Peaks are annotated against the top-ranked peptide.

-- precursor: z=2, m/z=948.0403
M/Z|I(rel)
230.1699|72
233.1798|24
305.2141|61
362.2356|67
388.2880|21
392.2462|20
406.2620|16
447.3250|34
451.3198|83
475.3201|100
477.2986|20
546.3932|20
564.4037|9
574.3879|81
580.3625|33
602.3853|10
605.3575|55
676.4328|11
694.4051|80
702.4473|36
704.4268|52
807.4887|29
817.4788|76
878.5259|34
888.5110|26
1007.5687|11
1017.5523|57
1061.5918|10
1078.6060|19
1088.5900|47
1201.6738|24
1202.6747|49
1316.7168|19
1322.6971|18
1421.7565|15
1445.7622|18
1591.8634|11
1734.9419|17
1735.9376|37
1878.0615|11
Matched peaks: 475.3201 b2 | 451.3198 y1 | 574.3879 b3 | 694.4051 y3 | 817.4788 b5 | 362.2356 b1 | 305.2141 intact tag | 1017.5523 b7 | 1088.5900 b8 | 702.4473 b4 | 878.5259 y5 | 447.3250 a2 | 580.3625 y2 | 807.4887 y4 | 888.5110 b6 | 1201.6738 b9 | 546.3932 a3 | 1078.6060 y7 | 1007.5687 y6
Sequence: (+304.21)-GLVQDAEAINEK(+304.21)
Confidence in the match: confident
Calculated monoisotopic mass: 1894.0657 Da
Error: +0.2 ppm
Explained intensity: 64%
Backbone bonds with an ion: 11 of 11
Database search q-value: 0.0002
Protein match: Laminin subunit alpha-2 (Lama2, Q60675)
Residues: 1680-1691
Organism: Mus musculus
Neutral mass: 1894.066 Da

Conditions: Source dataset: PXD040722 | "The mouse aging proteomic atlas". Source organism: Mus musculus. Sample conditions: strain: C57BL/6J; genotype: wild type; mixed in run: ages 6, 15, 24 and 30 months. Digestion enzyme: trypsin. Instrument for these spectra: Orbitrap Fusion Lumos.